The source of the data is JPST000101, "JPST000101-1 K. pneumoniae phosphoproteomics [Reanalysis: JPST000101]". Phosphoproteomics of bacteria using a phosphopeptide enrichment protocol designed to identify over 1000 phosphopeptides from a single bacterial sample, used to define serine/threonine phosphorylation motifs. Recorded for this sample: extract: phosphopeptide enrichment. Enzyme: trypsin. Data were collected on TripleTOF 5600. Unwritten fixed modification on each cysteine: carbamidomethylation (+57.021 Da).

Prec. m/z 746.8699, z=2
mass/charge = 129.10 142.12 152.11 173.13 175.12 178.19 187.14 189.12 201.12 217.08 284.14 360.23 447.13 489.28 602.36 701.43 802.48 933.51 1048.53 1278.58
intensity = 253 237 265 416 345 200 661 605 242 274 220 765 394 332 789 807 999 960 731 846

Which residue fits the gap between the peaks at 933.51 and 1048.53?
The peaks are 115.02 apart, matching aspartate (D) with residue mass 115.03.

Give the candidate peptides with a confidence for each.
* LTDDDMTVIEGKR, probability 99%

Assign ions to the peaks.
173.13 [int. TV-CO], 175.12 [y1], 187.14 [a2], 201.12 [int. TV], 217.08 [int. TD], 360.23 [y3], 447.13 [int. TDDD], 489.28 [y4], 602.36 [y5], 701.43 [y6], 802.48 [y7], 933.51 [y8], 1048.53 [y9], 1278.58 [y11]